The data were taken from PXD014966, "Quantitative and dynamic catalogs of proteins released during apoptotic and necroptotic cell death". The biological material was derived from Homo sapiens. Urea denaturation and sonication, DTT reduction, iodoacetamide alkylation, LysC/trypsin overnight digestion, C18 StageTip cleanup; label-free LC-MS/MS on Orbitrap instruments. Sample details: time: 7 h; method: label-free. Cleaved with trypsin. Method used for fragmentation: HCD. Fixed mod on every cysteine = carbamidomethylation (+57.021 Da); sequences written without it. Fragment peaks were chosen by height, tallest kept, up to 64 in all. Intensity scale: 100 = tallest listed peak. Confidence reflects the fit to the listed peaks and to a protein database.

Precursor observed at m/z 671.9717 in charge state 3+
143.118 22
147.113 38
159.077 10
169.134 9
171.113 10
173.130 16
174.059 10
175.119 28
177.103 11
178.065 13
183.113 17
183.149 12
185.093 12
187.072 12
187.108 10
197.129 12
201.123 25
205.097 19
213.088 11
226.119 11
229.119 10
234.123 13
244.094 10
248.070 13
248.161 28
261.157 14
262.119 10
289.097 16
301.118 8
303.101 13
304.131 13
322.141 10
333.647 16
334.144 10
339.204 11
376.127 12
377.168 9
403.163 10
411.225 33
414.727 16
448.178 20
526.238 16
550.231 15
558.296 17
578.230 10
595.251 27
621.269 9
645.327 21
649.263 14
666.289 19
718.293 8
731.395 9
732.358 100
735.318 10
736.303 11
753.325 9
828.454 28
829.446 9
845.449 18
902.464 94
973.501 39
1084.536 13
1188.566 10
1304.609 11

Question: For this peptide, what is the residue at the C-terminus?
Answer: Lysine (K)

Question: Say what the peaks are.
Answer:
- 147.113: y1
- 248.161: y2
- 411.225: y3
- 558.296: y4
- 645.327: y5
- 732.358: y6
- 845.449: y7
- 902.464: y8
- 973.501: y9
- 205.097: b2
- 334.144: b3
- 595.251: b5
- 666.289: b6
- 753.325: b7
- 1084.536: y10-NH3
- 578.230: b5-NH3
- 649.263: b6-NH3
- 735.318: b7-H2O
- 736.303: b7-NH3
- 177.103: a2
- 143.118: internal GI-CO
- 159.077: internal AS
- 171.113: internal GI
- 173.130: internal IS-CO
- 183.113: internal IS-H2O
- 187.072: internal GE
- 201.123: internal IS
- 234.123: internal NF-CO
- 244.094: internal EN
- 248.070: internal SC
- 262.119: internal NF
- 289.097: internal CQ
- 304.131: internal SSF-H2O
- 322.141: internal SSF
- 376.127: internal SCQ

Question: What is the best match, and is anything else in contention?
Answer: FGENFASCQAGISSFYTK, firm

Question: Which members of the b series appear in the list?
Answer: b2, b3, b5, b6 and b7.